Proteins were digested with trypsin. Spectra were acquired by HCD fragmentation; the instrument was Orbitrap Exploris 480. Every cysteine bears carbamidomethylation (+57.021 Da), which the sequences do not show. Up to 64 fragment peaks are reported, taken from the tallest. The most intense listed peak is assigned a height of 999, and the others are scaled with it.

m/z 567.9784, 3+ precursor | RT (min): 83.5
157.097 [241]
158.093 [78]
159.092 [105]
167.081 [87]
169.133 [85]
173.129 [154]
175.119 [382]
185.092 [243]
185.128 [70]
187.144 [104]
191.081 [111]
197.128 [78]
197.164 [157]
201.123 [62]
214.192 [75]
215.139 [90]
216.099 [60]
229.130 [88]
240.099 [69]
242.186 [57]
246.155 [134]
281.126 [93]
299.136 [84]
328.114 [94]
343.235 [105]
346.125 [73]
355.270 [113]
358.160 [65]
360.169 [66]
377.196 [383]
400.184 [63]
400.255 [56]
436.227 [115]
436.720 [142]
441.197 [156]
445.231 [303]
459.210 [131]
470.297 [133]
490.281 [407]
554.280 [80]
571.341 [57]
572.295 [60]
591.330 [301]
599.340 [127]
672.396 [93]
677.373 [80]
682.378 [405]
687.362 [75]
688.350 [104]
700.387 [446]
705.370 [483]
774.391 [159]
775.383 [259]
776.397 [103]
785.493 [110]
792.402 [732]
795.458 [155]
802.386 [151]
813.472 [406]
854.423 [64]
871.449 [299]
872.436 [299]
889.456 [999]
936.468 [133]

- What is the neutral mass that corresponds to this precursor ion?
  (m/z − 1.00728) × 3 = 1700.913 Da.

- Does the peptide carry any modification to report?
  None to report.

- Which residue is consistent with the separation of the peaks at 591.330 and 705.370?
  Delta = 114.040; match: asparagine (N) (residue mass 114.043).

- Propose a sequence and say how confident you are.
  KLLDETLPSNTLMAR (99%)

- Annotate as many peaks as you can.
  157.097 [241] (int PS-CO)
158.093 [78] (y(1)-NH3)
159.092 [105] (?)
167.081 [87] (int PS-H2O)
169.133 [85] (b(3)-H2O²⁺)
173.129 [154] (?)
175.119 [382] (y(1))
185.092 [243] (int PS)
185.128 [70] (?)
187.144 [104] (int TL-CO)
191.081 [111] (?)
197.128 [78] (int TL-H2O)
197.164 [157] (?)
201.123 [62] (?)
214.192 [75] (a(2))
215.139 [90] (int TL)
216.099 [60] (int NT)
229.130 [88] (y(2)-NH3)
240.099 [69] (?)
242.186 [57] (b(2))
246.155 [134] (y(2))
281.126 [93] (int PSN-H2O)
299.136 [84] (int PSN)
328.114 [94] (int DET-H2O)
343.235 [105] (?)
346.125 [73] (int DET)
355.270 [113] (b(3))
358.160 [65] (int LDE)
360.169 [66] (y(3)-NH3)
377.196 [383] (y(3))
400.184 [63] (int PSNT)
400.255 [56] (?)
436.227 [115] (y(8)-H2O²⁺)
436.720 [142] (y(8)-NH3²⁺)
441.197 [156] (?)
445.231 [303] (y(8)²⁺)
459.210 [131] (int LDET)
470.297 [133] (b(4))
490.281 [407] (y(4))
554.280 [80] (?)
571.341 [57] (a(5))
572.295 [60] (?)
591.330 [301] (y(5))
599.340 [127] (b(5))
672.396 [93] (a(6))
677.373 [80] (?)
682.378 [405] (b(6)-H2O)
687.362 [75] (y(6)-H2O)
688.350 [104] (y(6)-NH3)
700.387 [446] (b(6))
705.370 [483] (y(6))
774.391 [159] (y(7)-H2O)
775.383 [259] (y(7)-NH3)
776.397 [103] (?)
785.493 [110] (?)
792.402 [732] (y(7))
795.458 [155] (b(7)-H2O)
802.386 [151] (?)
813.472 [406] (b(7))
854.423 [64] (?)
871.449 [299] (y(8)-H2O)
872.436 [299] (y(8)-NH3)
889.456 [999] (y(8))
936.468 [133] (?)